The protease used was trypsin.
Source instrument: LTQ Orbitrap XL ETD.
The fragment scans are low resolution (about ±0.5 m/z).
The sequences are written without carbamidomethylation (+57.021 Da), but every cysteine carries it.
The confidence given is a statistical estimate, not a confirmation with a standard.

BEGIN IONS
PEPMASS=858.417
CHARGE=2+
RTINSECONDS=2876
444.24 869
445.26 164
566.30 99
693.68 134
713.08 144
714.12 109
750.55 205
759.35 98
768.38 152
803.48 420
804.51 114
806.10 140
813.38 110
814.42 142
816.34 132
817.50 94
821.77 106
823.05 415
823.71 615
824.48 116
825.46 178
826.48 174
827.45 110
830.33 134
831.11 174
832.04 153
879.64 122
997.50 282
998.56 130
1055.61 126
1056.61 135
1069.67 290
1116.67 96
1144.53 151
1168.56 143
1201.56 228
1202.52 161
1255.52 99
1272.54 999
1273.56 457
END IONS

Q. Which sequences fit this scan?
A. SELNAGFYFKDPAEK - 99%

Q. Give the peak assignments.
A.
m/z 1272.54: y11 or b11
m/z 444.24: y4
m/z 997.50: y8
m/z 1201.56: y10
m/z 750.55: y13++
m/z 445.26: y4 M+1
m/z 1202.52: y10 M+1
m/z 1144.53: y9
m/z 998.56: y8 M+1
m/z 1255.52: b11-NH3

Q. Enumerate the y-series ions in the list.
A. y4, y8, y9, y10 and y13.

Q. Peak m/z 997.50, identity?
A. The peak at m/z 997.50 comes from y8, that is, the last 8 residues (YFKDPAEK), charge 1+.

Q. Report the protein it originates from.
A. Chaperonin alpha subunit (TCDM_04101, V5B209), residues 222 to 236.

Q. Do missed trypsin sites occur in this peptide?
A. Missed cleavage count: 1; located after K10.